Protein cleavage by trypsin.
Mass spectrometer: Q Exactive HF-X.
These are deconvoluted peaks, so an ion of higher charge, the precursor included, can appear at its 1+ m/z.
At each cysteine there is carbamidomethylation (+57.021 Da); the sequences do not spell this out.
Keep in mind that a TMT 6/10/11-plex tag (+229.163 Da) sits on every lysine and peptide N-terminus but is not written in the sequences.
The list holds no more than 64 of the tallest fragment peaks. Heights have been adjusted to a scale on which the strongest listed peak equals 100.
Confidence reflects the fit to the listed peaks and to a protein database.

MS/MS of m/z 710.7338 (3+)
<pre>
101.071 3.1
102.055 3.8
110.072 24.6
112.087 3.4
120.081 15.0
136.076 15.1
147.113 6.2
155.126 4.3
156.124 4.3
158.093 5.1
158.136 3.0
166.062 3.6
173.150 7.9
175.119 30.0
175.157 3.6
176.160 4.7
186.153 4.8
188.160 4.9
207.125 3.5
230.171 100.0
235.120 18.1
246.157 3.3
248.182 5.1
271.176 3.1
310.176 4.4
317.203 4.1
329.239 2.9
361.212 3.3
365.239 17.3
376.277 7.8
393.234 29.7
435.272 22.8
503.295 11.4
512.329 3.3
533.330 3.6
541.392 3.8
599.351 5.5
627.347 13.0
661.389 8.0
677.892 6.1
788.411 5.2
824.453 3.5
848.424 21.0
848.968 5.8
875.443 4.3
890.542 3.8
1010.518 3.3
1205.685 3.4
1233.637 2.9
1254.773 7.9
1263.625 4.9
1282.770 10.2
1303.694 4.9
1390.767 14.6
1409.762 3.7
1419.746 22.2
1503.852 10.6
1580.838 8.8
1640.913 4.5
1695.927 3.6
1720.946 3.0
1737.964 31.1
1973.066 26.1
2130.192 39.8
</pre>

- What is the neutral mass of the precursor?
  2129.180 Da, which is the difference m/z − 1.00728 multiplied by 3.

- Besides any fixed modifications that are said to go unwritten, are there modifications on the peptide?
  None to report.

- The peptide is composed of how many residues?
  The peptide is 15 residues long.

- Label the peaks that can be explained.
  175.119,y1
435.272,y3
848.424,y8
1205.685,y9
1390.767,y11
1503.852,y12
1640.913,y13
1737.964,y14
393.234,b1
627.347,b3
1282.770,b7
1695.927,b12
158.093,y1-17
271.176,y2-17
1720.946,y14-17
365.239,a1
599.351,a3
1254.773,a7
2130.192,precursor
207.125,internal PH-28
235.120,internal PH
890.542,internal PHLGQK
101.071,imm. Q
110.072,imm. H
112.087,imm. R-17
120.081,imm. F
136.076,imm. Y
230.171,cleaved tag

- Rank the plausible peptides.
  YPHLGQKPGGSDFLR
Confidence in the match: 99%